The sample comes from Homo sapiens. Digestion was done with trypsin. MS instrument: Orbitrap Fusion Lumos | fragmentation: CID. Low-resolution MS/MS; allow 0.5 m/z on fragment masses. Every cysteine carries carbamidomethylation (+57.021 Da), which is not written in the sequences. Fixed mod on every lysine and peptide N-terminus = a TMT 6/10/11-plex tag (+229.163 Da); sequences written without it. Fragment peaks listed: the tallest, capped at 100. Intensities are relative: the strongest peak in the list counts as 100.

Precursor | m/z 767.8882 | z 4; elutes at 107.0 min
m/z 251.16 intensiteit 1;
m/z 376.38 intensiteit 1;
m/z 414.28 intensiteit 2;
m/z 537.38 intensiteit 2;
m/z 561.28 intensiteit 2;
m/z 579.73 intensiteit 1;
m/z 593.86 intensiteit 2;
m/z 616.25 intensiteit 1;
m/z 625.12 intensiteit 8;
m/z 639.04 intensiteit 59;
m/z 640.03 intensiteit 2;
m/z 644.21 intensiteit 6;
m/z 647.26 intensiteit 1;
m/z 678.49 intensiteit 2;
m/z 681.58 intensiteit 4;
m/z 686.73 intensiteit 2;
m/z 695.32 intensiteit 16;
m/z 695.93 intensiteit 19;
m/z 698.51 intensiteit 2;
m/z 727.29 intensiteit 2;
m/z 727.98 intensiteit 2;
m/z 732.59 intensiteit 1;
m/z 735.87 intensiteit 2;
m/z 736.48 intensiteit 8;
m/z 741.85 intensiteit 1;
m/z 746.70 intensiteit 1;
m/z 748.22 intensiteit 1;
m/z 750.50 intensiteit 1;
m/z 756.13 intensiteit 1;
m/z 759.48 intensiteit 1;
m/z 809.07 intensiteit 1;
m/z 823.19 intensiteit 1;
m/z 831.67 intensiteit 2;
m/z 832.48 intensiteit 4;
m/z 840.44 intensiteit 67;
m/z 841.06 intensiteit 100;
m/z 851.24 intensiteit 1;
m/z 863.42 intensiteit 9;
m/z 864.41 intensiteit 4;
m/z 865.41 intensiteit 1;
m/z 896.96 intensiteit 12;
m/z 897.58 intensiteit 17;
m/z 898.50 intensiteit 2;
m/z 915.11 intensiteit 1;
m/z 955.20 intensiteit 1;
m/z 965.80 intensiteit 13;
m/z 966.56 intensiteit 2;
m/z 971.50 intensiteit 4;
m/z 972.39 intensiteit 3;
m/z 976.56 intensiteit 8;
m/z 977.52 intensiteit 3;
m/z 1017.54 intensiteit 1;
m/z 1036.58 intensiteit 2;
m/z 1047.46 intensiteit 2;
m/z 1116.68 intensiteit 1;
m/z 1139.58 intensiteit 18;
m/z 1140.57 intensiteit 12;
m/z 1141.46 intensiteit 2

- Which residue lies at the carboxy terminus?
  K (lysine).

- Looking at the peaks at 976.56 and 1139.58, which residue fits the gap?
  The distance between the peaks is 163.02, which fits the residue mass of tyrosine (Y), 163.06.

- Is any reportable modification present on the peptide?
  Nope.

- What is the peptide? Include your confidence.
  CEQTDLYHLPENFRPYTNGQK (99%)

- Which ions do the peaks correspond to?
  727.29 → y10++
840.44 → y12++ +PE
896.96 → y13++ +L
965.80 → y14++ +H
644.21 → y14+++
698.51 → y15+++ +Y
863.42 → b5+
976.56 → b6+ +L
1139.58 → b7+ +Y
639.04 → b8++ +H
695.32 → b9++ +L
864.41 → b5+ 13C
977.52 → b6+ 13C
1140.57 → b7+ 13C

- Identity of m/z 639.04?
  m/z 639.04 is due to b8++, that is, the first 8 residues (CEQTDLYH), charge 2+.

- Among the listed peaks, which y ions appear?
  y10, y12, y13, y14 and y15.

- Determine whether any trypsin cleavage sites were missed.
  No missed sites.